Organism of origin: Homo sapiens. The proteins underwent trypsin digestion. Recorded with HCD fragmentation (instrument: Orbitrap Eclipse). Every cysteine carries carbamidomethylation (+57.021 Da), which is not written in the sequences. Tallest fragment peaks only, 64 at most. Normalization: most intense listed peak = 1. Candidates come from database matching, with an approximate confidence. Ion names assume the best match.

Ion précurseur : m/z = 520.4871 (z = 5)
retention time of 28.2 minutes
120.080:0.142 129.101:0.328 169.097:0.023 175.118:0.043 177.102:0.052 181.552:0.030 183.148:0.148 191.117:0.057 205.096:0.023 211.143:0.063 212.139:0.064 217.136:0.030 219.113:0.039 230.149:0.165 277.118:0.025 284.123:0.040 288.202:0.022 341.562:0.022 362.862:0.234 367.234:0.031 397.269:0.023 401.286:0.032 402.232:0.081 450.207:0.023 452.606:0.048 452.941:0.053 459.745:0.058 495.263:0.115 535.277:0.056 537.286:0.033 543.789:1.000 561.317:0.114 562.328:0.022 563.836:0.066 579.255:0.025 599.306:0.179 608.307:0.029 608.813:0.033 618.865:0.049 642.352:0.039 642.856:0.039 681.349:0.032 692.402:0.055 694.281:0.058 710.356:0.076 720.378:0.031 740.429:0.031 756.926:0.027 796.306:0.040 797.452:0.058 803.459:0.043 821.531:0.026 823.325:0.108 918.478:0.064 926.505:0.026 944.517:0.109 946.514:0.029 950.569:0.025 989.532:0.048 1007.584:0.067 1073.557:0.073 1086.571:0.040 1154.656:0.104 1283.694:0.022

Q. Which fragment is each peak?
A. {"175.12": "y1", "288.20": "y2", "401.29": "y3", "561.32": "y4", "803.46": "y6", "402.23": "y6^2", "918.48": "y7", "459.75": "y7^2", "495.26": "y8^2", "1086.57": "y9", "543.79": "y9^2", "362.86": "y9^3", "608.31": "y10^2", "710.36": "y12^2", "720.38": "y19^3", "230.15": "b2", "397.27": "b7^2", "618.87": "b12^2", "692.40": "b13^2", "756.93": "b14^2", "535.28": "y9-17^2", "599.31": "y10-18^2", "212.14": "b2-18", "169.10": "internal PA", "177.10": "internal GF-28", "183.15": "internal PI-28", "205.10": "internal GF", "211.14": "internal PI", "277.12": "internal FE", "284.12": "internal PAD", "120.08": "F immonium", "608.81": "y10^2 iso1"}

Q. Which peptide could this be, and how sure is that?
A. TKPIPKKGTVEGFEPADNKCLLR
P(correct): 0.99

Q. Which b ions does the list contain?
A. b2, b7, b12, b13 and b14.

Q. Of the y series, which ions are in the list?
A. y1, y2, y3, y4, y6, y7, y8, y9, y10, y12 and y19.